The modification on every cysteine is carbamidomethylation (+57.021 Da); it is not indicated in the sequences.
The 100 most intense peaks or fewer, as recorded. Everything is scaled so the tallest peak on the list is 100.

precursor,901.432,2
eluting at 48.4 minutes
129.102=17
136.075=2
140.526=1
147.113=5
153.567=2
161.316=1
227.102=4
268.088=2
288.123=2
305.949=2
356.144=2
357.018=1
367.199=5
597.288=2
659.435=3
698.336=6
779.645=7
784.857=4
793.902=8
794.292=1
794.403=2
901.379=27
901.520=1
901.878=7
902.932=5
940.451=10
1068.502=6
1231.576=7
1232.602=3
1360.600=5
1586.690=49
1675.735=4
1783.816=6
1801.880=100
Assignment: KSPEEYQELTTEGYK, probability 99%
Modifications: none | Calculated mass: 1800.8418 Da | Share of listed intensity explained: 38% | Organism: Drosophila melanogaster | Observed mass: 1800.849 Da | Order taken from the database: K1-S2, P3-E4, E8-L9, T11-E12, G13-Y14
Peak annotations: 1586.690 = y13; 129.102 = y1-H2O; 940.451 = y8; 1231.576 = y10; 698.336 = y6; 1068.502 = y9; 147.113 = y1; 1360.600 = y11; 367.199 = y3; 784.857 = y13-H2O^2; 597.288 = y5; 136.075 = Y immonium

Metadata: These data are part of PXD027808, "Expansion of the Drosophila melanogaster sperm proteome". The analysed material came from Drosophila melanogaster. Sample details: strain: w1118; material: sperm from seminal vesicles; time: 7 days old; medium: cornmeal medium. The digestion used trypsin. Acquisition instrument: Q Exactive.